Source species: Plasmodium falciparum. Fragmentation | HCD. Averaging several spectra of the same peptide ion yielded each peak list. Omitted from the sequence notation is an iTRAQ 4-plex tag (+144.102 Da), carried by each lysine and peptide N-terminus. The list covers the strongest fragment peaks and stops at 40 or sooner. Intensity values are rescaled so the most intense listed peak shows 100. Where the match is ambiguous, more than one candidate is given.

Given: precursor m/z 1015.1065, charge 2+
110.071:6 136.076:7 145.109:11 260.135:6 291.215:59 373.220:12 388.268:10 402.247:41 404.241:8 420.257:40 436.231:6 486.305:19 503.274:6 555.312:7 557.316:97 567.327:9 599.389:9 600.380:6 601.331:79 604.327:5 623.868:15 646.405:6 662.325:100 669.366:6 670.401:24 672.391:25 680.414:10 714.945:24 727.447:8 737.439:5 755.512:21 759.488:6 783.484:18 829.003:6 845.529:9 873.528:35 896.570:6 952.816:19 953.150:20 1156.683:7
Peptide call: VELDKPYILIHEK (confidence 99%)
PTMs: only the fixed ones
Theoretical neutral mass: 2028.1985 Da
Explained peaks: 557.316 (y3) | 601.331 (b4) | 291.215 (y1) | 402.247 (y2-H2O) | 420.257 (y2) | 873.528 (b5) | 714.945 (y9(2+)) | 670.401 (y4) | 486.305 (b3) | 783.484 (y5) | 623.868 (b8(2+)) | 373.220 (b2) | 145.109 (tag ion) | 680.414 (b9(2+)) | 567.327 (b7(2+)) | 845.529 (a5) | 136.076 (Y immonium) | 1156.683 (y8) | 646.405 (KPYI internal) | 829.003 (y11(2+)) | 110.071 (H immonium) | 600.380 (PYILI internal) | 896.570 (y6) | 737.439 (PYILIH internal)